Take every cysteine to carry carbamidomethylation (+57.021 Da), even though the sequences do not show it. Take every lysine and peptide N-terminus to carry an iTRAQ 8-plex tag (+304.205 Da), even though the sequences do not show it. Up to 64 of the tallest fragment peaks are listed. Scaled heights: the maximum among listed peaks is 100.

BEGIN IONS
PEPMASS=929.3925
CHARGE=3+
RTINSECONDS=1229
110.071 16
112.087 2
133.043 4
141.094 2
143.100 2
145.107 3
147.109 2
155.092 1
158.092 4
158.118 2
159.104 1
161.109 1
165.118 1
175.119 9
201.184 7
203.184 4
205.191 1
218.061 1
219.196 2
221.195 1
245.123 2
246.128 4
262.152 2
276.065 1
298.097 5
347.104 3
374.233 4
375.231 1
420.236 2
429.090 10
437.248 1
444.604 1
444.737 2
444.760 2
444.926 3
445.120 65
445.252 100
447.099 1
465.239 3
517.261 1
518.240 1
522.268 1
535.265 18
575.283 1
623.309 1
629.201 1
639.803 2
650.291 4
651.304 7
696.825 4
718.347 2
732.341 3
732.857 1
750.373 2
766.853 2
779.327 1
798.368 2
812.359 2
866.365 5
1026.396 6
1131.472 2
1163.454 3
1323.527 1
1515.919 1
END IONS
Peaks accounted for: 110.07 (immonium H); 112.09 (immonium R-17); 133.04 (immonium C(cam)); 158.09 (y(1)-17); 175.12 (y(1)); 245.12 (y(2)-17); 262.15 (y(2)); 375.23 (y(3)); 437.25 (a(1)); 444.74 (b(5)-18(2+)); 465.24 (b(1)); 517.26 (y(4)-18); 518.24 (y(4)-17); 522.27 (b(2)); 535.27 (y(4)); 575.28 (b(7)(2+)); 623.31 (a(3)); 639.80 (b(8)(2+)); 650.29 (y(5)); 651.30 (b(3)); 696.83 (b(9)(2+)); 732.34 (b(10)(2+)); 750.37 (b(4)); 779.33 (y(6)); 812.36 (b(11)(2+)); 866.37 (y(7)); 1026.40 (y(8)); 1163.45 (y(9))
Best match: CGEVRNEENACHCSEDCLSR
Estimated probability: 99%
Runners-up: none
Mods: only the fixed ones
Intensity explained: 31%
Bond coverage: 17 of 19
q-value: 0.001
Order taken from the database: R5-E7

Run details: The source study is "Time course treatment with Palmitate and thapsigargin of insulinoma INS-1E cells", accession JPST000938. Sample species: Rattus rattus. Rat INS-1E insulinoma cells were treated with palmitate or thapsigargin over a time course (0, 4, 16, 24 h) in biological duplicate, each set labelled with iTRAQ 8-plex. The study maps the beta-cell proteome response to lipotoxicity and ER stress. Proteins digested, iTRAQ 8-plex labelled, pooled, fractionated by liquid chromatography (fractions each run separately), analysed by LC-MS/MS on LTQ Orbitrap Velos. Digestion was done with trypsin. Instrument: LTQ Orbitrap Velos (fragmentation by HCD).